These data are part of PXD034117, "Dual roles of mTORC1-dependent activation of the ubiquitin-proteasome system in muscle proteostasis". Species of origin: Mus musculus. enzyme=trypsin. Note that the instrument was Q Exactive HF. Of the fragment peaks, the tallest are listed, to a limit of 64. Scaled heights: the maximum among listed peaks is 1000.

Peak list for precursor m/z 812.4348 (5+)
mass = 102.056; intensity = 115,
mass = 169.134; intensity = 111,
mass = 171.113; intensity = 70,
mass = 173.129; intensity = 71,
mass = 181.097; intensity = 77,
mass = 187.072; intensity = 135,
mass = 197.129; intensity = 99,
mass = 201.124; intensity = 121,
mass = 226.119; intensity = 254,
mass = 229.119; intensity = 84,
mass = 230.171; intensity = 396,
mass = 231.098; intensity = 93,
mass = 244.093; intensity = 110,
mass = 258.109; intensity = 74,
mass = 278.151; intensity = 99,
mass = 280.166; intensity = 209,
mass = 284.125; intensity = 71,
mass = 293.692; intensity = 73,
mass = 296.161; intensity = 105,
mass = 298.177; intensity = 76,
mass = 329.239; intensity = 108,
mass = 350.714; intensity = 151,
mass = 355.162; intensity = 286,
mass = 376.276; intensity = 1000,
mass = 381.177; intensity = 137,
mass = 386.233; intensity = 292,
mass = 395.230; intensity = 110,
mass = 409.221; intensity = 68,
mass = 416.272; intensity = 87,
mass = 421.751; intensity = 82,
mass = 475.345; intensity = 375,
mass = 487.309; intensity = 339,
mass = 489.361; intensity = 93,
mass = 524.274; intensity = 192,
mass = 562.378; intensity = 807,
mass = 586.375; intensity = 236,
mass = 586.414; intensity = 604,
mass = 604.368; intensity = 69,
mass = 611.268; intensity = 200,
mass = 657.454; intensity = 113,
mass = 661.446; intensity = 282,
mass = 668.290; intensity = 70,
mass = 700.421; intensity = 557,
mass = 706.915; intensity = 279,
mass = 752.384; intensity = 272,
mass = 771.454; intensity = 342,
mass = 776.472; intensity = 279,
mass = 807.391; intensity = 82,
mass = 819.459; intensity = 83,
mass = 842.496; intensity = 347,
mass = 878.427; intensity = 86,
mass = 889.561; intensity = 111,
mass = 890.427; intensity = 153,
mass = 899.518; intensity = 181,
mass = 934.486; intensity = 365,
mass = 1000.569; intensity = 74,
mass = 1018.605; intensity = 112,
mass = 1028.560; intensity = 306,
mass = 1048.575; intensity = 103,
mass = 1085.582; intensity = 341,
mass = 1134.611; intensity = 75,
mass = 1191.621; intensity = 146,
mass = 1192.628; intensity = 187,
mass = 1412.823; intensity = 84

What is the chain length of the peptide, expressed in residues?
The peptide has 36 residues.

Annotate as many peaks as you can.
376.276 -> y1 +K(tmt), 475.345 -> y2 +V, 562.378 -> y3 +S, 661.446 -> y4 +V, 776.472 -> y5 +D, 889.561 -> y6 +L, 1018.605 -> y7 +E, 1412.823 -> y11, 706.915 -> y11^2, 329.239 -> b1 +(tmt)-V, 416.272 -> b2 +S, 487.309 -> b3 +A, 586.375 -> b4 +V, 700.421 -> b5 +N, 771.454 -> b6 +A, 842.496 -> b7 +A, 899.518 -> b8 +G, 1028.560 -> b9 +E, 1085.582 -> b10 +G, 1000.569 -> a9, 169.134 -> internal PV-CO, 171.113 -> internal AV, 173.129 -> internal VT-CO, 187.072 -> internal GE, 197.129 -> internal PV, 201.124 -> internal VT, 226.119 -> internal PQ, 229.119 -> internal VE, 231.098 -> internal ET, 244.093 -> internal GEG, 258.109 -> internal QE, 278.151 -> internal PPT-H2O, 280.166 -> internal PVT-H2O, 284.125 -> internal EGP, 296.161 -> internal PPT, 298.177 -> internal PVT, 355.162 -> internal EPQ, 381.177 -> internal EGPP, 395.230 -> internal PPTV, 524.274 -> internal PPTVE, 611.268 -> internal PPGETE, 102.056 -> immonium E, 230.171 -> tag ion

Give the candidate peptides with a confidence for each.
(tmt)-VSAVNAAGEGPPGETEPVTVAEPQEPPTVELDVSVK(tmt) [high, 99%]